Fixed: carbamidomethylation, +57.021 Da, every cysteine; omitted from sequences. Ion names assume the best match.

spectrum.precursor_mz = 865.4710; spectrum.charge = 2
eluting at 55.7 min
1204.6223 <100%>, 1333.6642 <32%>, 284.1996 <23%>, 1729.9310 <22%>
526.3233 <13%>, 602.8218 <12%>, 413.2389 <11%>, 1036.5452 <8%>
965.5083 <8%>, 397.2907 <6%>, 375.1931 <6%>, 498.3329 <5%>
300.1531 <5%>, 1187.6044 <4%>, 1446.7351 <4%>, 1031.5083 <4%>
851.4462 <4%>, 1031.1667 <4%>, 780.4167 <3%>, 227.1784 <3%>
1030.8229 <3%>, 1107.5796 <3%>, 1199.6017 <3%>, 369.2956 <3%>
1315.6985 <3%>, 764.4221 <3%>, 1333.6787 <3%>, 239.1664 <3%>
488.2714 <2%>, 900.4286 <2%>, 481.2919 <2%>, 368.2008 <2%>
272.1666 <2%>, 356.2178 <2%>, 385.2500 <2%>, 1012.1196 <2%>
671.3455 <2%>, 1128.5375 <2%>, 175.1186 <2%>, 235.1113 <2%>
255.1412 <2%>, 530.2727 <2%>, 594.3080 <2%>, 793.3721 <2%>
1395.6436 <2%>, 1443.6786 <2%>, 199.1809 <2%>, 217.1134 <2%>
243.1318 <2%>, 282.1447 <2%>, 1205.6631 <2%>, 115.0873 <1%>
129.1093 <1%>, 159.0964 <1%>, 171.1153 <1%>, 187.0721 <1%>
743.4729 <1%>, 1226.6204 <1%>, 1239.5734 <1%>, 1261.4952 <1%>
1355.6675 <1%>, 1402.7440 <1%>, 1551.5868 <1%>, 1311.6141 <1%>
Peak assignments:
1204.62	y11
284.20	b3
1729.93	precursor
526.32	b5
602.82	y11²⁺
1036.55	y9
965.51	y8
397.29	b4
375.19	y3
498.33	a5
1187.60	y11-NH3
1446.74	y13
851.45	y7
780.42	y14²⁺
227.18	internal LL
1107.58	y10
1315.70	y12-H2O
764.42	y6
1333.68	y12
488.27	y4
356.22	internal LIE
175.12	y1
594.31	y11-NH3²⁺
199.18	internal LL-CO
243.13	internal IE
171.12	b2
Candidate: GLLIEPAANSYLLAER
Reliability: 99%
Calculated mass: 1728.9410 Da
Backbone bonds with an ion: 12 of 15
Measured neutral mass: 1728.927 Da
Order taken from the database: G1-L2, Y11-L12, A14-E15

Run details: The peptides result from digestion with trypsin.